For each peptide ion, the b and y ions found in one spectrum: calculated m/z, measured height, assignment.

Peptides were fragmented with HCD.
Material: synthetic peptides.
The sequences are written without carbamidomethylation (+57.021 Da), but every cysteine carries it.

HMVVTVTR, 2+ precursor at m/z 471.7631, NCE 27
175.119 [60] "y1"
269.107 [549] "b2"
276.167 [10] "y2"
368.175 [110] "b3"
375.235 [20] "y3"
467.243 [30] "b4"
476.283 [100] "y4"
568.291 [10] "b5"
575.351 [310] "y5"
674.420 [999] "y6"
805.460 [639] "y7"

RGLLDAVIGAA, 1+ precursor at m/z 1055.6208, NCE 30
440.298 [40] "b4"
555.325 [999] "b5"
626.362 [30] "b6"
725.430 [30] "b7"
838.515 [40] "b8"
895.536 [30] "b9"
966.573 [70] "b10"

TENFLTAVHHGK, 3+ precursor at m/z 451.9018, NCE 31
147.113 [140] "y1"
204.134 [160] "y2"
231.098 [529] "b2"
239.630 [60] "y4²⁺"
289.164 [70] "y5²⁺"
324.682 [100] "y6²⁺"
341.193 [470] "y3"
345.140 [130] "b3"
375.206 [470] "y7²⁺"
431.748 [190] "y8²⁺"
478.252 [400] "y4"
492.209 [70] "b4"
505.283 [120] "y9²⁺"
562.304 [160] "y10²⁺"
577.320 [300] "y5"
626.825 [100] "y11²⁺"
648.358 [440] "y6"
749.405 [999] "y7"
862.489 [470] "y8"
1009.558 [20] "y9"

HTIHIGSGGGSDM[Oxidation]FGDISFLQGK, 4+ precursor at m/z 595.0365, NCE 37
147.113 [160] "y1"
204.134 [210] "y2"
239.114 [130] "b2"
245.132 [80] "b4²⁺"
330.185 [110] "b6²⁺"
332.193 [290] "y3"
340.192 [30] "y6²⁺"
352.198 [70] "b3"
402.212 [50] "b8²⁺"
430.722 [90] "b9²⁺"
445.277 [220] "y4"
459.233 [160] "b10²⁺"
489.257 [300] "b4"
502.749 [110] "b11²⁺"
560.263 [999] "b12²⁺"
592.345 [160] "y5"
602.341 [110] "b5"
633.780 [220] "b13²⁺"
679.377 [450] "y6"
746.394 [50] "b7"
792.461 [120] "y7"
793.339 [40] "b16²⁺"
907.488 [90] "y8"
964.510 [190] "y9"
1119.518 [110] "b12"

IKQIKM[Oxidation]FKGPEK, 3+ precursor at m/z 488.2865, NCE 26
147.113 [214] "y1"
242.186 [214] "b2"
370.245 [71] "b3"
426.718 [71] "y7²⁺"
430.230 [71] "y4"
490.765 [143] "y8²⁺"
517.315 [71] "b8²⁺"
547.307 [214] "y9²⁺"
611.337 [999] "y10²⁺"
658.873 [285] "b11²⁺"
675.384 [357] "y11²⁺"

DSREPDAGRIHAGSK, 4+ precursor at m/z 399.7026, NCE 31
147.113 [220] "y1"
181.605 [30] "y4²⁺"
203.066 [30] "b2"
234.145 [200] "y2"
244.609 [120] "b4²⁺"
250.135 [60] "y5²⁺"
291.166 [320] "y3"
293.135 [50] "b5²⁺"
299.507 [629] "y9³⁺"
350.648 [50] "b6²⁺"
359.167 [250] "b3"
362.203 [480] "y4"
370.200 [110] "y11³⁺"
412.202 [80] "b11³⁺"
413.238 [350] "y8²⁺"
448.757 [999] "y9²⁺"
454.888 [30] "b13³⁺"
465.248 [140] "y13³⁺"
483.899 [60] "b14³⁺"
488.210 [659] "b4"
492.728 [290] "b9²⁺"
494.259 [240] "y14³⁺"
499.262 [80] "y5"
506.270 [609] "y10²⁺"
549.270 [160] "b10²⁺"
554.797 [140] "y11²⁺"
585.263 [210] "b5"
612.346 [60] "y6"
617.800 [170] "b11²⁺"
700.290 [360] "b6"

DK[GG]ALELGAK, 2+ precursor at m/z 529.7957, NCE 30
147.113 [160] "y1"
218.150 [70] "y2"
275.171 [230] "y3"
358.172 [160] "b2"
388.255 [230] "y4"
429.209 [110] "b3"
472.282 [190] "y8²⁺"
517.298 [220] "y5"
542.293 [50] "b4"
630.382 [360] "y6"
671.336 [50] "b5"
701.419 [999] "y7"
784.420 [20] "b6"
841.441 [20] "b7"
912.479 [30] "b8"

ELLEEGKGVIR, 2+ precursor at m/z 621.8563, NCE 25
175.119 [180] "y1"
243.134 [669] "b2"
288.203 [80] "y2"
356.218 [160] "b3"
379.730 [60] "y7²⁺"
387.271 [30] "y3"
444.251 [160] "y8²⁺"
444.293 [310] "y4"
485.261 [130] "b4"
500.793 [999] "y9²⁺"
557.335 [360] "y10²⁺"
572.388 [90] "y5"
614.303 [80] "b5"
629.409 [589] "y6"
671.325 [30] "b6"
758.452 [519] "y7"
799.420 [40] "b7"
856.441 [20] "b8"
887.495 [589] "y8"
955.509 [30] "b9"
1000.579 [400] "y9"
1068.594 [60] "b10"

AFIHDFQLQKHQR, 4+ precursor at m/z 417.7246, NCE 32
175.119 [210] "y1"
219.113 [90] "b2"
220.622 [150] "y3²⁺"
284.669 [40] "y4²⁺"
303.178 [220] "y2"
348.699 [20] "y5²⁺"
366.179 [80] "b6²⁺"
405.241 [100] "y6²⁺"
440.236 [619] "y3"
446.234 [999] "y10³⁺"
469.270 [50] "y7²⁺"
483.928 [140] "y11³⁺"
532.951 [50] "y12³⁺"
542.804 [190] "y8²⁺"
568.331 [410] "y4"
584.283 [40] "b5"
600.318 [480] "y9²⁺"
668.847 [480] "y10²⁺"
696.390 [240] "y5"
725.389 [10] "y11²⁺"
731.351 [20] "b6"
809.474 [130] "y6"
937.533 [50] "y7"
1084.601 [80] "y8"
1199.628 [40] "y9"

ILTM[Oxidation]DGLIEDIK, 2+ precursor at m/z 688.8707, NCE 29
147.113 [250] "y1"
227.175 [629] "b2"
260.197 [529] "y2"
328.223 [150] "b3"
375.224 [190] "y3"
475.258 [20] "b4"
504.266 [370] "y4"
525.263 [160] "y9²⁺"
575.787 [849] "y10²⁺"
590.285 [50] "b5"
617.350 [350] "y5"
632.329 [190] "y11²⁺"
647.307 [110] "b6"
730.435 [110] "y6"
760.391 [60] "b7"
787.456 [519] "y7"
902.483 [939] "y8"
1049.518 [470] "y9"
1117.545 [50] "b10"
1150.566 [999] "y10"
1263.650 [140] "y11"

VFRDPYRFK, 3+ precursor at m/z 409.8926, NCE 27
147.113 [50] "y1"
247.144 [10] "b2"
259.640 [60] "b4²⁺"
294.181 [20] "y2"
355.703 [999] "y5²⁺"
403.245 [20] "b3"
450.282 [80] "y3"
467.748 [40] "b7²⁺"
491.267 [90] "y7²⁺"
518.272 [839] "b4"
564.801 [869] "y8²⁺"
613.346 [180] "y4"
615.325 [30] "b5"
710.398 [100] "y5"

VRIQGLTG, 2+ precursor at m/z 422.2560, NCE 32
177.087 [789] "y2"
256.177 [120] "b2"
277.674 [20] "b5²⁺"
369.261 [60] "b3"
384.740 [120] "b7²⁺"
497.319 [190] "b4"
554.341 [999] "b5"
667.425 [759] "b6"

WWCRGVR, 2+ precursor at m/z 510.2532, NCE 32
175.119 [999] "y1"
331.209 [220] "y3"
373.166 [110] "b2"
417.214 [210] "y6²⁺"
647.341 [100] "y5"
689.298 [80] "b4"
845.388 [430] "b6"